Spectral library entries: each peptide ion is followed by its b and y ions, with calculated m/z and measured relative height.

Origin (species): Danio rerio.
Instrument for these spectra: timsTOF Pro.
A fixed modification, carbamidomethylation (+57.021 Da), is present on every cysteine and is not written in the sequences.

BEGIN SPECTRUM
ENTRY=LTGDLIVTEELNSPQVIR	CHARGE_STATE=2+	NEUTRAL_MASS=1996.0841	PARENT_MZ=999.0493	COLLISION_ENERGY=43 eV
699.415[1.00] [y6]
515.330[0.91] [y4]
1285.675[0.78] [y11]
288.203[0.59] [y2]
613.356[0.59] [b6]
813.458[0.55] [y7]
500.271[0.53] [b5]
712.424[0.53] [b7]
612.383[0.47] [y5]
1184.641[0.45] [b11]
387.187[0.40] [b4]
926.542[0.17] [y8]
813.472[0.16] [b8]
1071.557[0.16] [b10]
END SPECTRUM

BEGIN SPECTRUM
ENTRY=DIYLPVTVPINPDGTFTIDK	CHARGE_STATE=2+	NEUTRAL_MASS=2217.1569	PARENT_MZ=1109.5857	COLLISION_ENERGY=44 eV
505.266[1.00] [b4]
392.182[0.31] [b3]
375.224[0.22] [y3]
781.409[0.20] [y7]
229.118[0.18] [b2]
701.387[0.18] [b6]
1317.668[0.18] [y12]
901.503[0.17] [b8]
1107.532[0.14] [y10]
993.489[0.11] [y9]
724.388[0.10] [y6]
623.340[0.09] [y5]
802.435[0.09] [b7]
602.318[0.08] [b5]
476.271[0.08] [y4]
1517.785[0.07] [y14]
1225.683[0.04] [b11]
1416.737[0.03] [y13]
END SPECTRUM

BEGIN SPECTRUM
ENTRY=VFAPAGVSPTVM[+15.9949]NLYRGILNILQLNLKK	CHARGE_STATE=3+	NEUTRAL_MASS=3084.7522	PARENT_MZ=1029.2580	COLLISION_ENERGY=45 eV
318.181[1.00] [b3]
543.293[0.97] [b6]
1030.606[0.73] [y17(2+)]
729.393[0.67] [b8]
247.144[0.61] [b2]
743.477[0.57] [y6]
502.335[0.55] [y4]
486.271[0.49] [b5]
615.419[0.48] [y5]
1080.140[0.47] [y18(2+)]
1384.796[0.44] [y25(2+)]
372.242[0.43] [y6(2+)]
1179.191[0.43] [y20(2+)]
1420.315[0.43] [y26(2+)]
415.234[0.40] [b4]
642.361[0.35] [b7]
957.088[0.27] [y16(2+)]
275.208[0.15] [y2]
969.646[0.12] [y8]
END SPECTRUM

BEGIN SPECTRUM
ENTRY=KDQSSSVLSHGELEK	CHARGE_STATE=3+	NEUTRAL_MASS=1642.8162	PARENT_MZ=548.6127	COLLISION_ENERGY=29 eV
636.825[1.00] [y12(2+)]
799.394[0.96] [y7]
400.201[0.87] [y7(2+)]
575.304[0.80] [y5]
712.362[0.78] [y6]
535.267[0.67] [b10(2+)]
684.841[0.67] [b13(2+)]
758.368[0.66] [y14(2+)]
456.743[0.65] [y8(2+)]
356.685[0.61] [y6(2+)]
749.363[0.48] [b14(2+)]
506.277[0.40] [y9(2+)]
912.479[0.38] [y8]
628.299[0.37] [b12(2+)]
732.352[0.23] [b7]
372.188[0.15] [b3]
389.239[0.13] [y3]
633.284[0.12] [b6]
END SPECTRUM

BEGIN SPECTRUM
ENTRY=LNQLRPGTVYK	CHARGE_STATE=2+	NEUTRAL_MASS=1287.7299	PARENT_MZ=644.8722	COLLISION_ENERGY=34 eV
310.176[1.00] [y2]
356.193[0.81] [b3]
979.568[0.69] [b9]
625.378[0.49] [b5]
409.245[0.45] [y3]
664.366[0.45] [y6]
228.134[0.32] [b2]
820.468[0.28] [y7]
933.552[0.27] [y8]
880.500[0.22] [b8]
1142.632[0.19] [b10]
469.277[0.17] [b4]
510.292[0.12] [y4]
1175.653[0.12] [y10]
567.314[0.07] [y5]
722.431[0.06] [b6]
779.452[0.06] [b7]
1061.610[0.06] [y9]
END SPECTRUM

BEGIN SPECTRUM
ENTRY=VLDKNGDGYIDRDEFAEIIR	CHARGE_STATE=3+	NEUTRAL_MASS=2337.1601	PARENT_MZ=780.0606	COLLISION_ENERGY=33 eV
632.320[1.00] [y10(2+)]
328.187[0.99] [b3]
856.418[0.74] [y14(2+)]
742.373[0.66] [b7]
770.394[0.60] [y12(2+)]
904.926[0.57] [b16(2+)]
969.447[0.52] [b17(2+)]
798.904[0.50] [y13(2+)]
799.394[0.47] [b8]
574.807[0.46] [y9(2+)]
601.367[0.44] [y5]
401.287[0.39] [y3]
795.873[0.38] [b14(2+)]
1120.053[0.37] [y19(2+)]
570.325[0.35] [b5]
1005.998[0.35] [y17(2+)]
884.929[0.31] [y15(2+)]
456.282[0.27] [b4]
962.458[0.26] [b9]
877.478[0.25] [y7]
1025.990[0.23] [b18(2+)]
1263.633[0.23] [y10]
530.330[0.21] [y4]
941.950[0.20] [y16(2+)]
748.435[0.19] [y6]
1063.511[0.15] [y18(2+)]
992.505[0.10] [y8]
END SPECTRUM

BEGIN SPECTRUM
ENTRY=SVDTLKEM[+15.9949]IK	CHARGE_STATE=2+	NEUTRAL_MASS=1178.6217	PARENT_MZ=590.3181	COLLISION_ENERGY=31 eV
664.370[1.00] [y5]
260.197[0.64] [y2]
536.275[0.55] [y4]
403.182[0.50] [b4]
993.529[0.49] [y8]
773.404[0.35] [b7]
777.454[0.31] [y6]
407.232[0.30] [y3]
302.135[0.22] [b3]
516.266[0.20] [b5]
878.502[0.15] [y7]
1033.523[0.10] [b9]
920.439[0.09] [b8]
END SPECTRUM

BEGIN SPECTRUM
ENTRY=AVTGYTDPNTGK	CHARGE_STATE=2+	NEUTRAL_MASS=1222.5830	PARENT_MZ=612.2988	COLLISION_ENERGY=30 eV
516.278[1.00] [y5]
732.352[0.24] [y7]
631.305[0.20] [y6]
708.320[0.13] [b7]
593.293[0.13] [b6]
895.416[0.11] [y8]
272.160[0.11] [b3]
952.437[0.11] [y9]
1053.485[0.09] [y10]
329.182[0.09] [b4]
204.134[0.08] [y2]
419.225[0.08] [y4]
305.182[0.08] [y3]
492.245[0.04] [b5]
END SPECTRUM

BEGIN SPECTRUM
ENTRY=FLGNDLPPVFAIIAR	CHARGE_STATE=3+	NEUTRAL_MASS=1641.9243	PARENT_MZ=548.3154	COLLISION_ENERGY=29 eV
359.240[1.00] [y3]
547.251[0.99] [b5]
472.324[0.93] [y4]
543.361[0.67] [y5]
492.305[0.67] [y9(2+)]
261.160[0.49] [b2]
983.604[0.45] [y9]
443.779[0.34] [y8(2+)]
690.430[0.34] [y6]
660.335[0.31] [b6]
432.224[0.20] [b4]
748.435[0.18] [y14(2+)]
886.551[0.16] [y8]
757.388[0.15] [b7]
318.181[0.14] [b3]
395.253[0.13] [y7(2+)]
789.498[0.12] [y7]
246.156[0.09] [y2]
691.893[0.08] [y13(2+)]
953.509[0.07] [b9]
854.441[0.03] [b8]
END SPECTRUM

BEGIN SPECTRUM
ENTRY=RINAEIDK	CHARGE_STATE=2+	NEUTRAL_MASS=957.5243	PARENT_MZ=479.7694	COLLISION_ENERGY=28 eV
584.315[1.00] [b5]
812.426[0.30] [b7]
455.272[0.27] [b4]
575.304[0.19] [y5]
697.399[0.17] [b6]
802.430[0.15] [y7]
689.346[0.14] [y6]
375.224[0.14] [y3]
384.235[0.08] [b3]
262.140[0.06] [y2]
504.266[0.06] [y4]
END SPECTRUM